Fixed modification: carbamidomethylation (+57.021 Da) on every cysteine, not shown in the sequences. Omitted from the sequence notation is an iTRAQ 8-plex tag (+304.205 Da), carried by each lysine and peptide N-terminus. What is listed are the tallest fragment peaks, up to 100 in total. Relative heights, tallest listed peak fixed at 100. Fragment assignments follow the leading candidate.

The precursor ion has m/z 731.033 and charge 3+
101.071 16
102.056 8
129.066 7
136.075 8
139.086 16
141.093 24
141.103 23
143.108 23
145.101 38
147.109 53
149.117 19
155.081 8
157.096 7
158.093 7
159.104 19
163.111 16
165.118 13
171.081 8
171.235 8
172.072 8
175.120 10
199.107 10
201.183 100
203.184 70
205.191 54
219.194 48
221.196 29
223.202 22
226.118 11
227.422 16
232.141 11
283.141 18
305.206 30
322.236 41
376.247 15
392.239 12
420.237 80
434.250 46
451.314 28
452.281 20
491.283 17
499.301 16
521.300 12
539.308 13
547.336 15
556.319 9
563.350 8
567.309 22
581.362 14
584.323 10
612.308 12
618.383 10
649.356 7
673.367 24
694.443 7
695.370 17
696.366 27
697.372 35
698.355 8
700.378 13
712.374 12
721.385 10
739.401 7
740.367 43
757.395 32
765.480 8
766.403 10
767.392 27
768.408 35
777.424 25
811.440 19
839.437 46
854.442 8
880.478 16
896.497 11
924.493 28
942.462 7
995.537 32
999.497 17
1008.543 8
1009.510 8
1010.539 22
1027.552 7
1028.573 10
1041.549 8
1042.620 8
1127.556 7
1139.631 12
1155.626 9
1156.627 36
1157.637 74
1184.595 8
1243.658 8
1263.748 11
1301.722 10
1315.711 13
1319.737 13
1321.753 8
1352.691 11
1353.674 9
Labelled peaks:
m/z 175.12: y1 +R
m/z 232.14: y2 +G
m/z 499.30: y5 +PGL
m/z 556.32: y6 +G
m/z 700.38: y8 +GS
m/z 757.40: y9 +G
m/z 942.46: y12 +GGA
m/z 999.50: y13 +G
m/z 1127.56: y15 +GA
m/z 1184.60: y16 +G
m/z 1352.69: y18 +PA
m/z 452.28: b1 +F
m/z 612.31: b2 +C
m/z 740.37: b3 +Q
m/z 839.44: b4 +V
m/z 158.09: y1-NH3
m/z 584.32: a2
m/z 712.37: a3
m/z 811.44: a4
m/z 101.07: imm(Q)
Top hit: FCQVPAGGAGGGAGGSGPGLGR, highly likely, 90%
PTMs: only the fixed ones
Elemental formula: C85[13C]7H147N30[15N]O29S
Intensity explained: 16%
Bonds covered: 14 of 21
Order taken from the database: P5-A6, G8-A9, G11-A13, G15-S16, P18-L20

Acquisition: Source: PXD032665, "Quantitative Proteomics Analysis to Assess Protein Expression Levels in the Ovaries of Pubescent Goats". Organism of origin: Capra hircus. Recorded for this sample: strain: Anhui white goat; material: ovary; itraq mix: prepubertal and pubertal ovaries. Proteolytic enzyme: trypsin. Instrument: Q Exactive HF.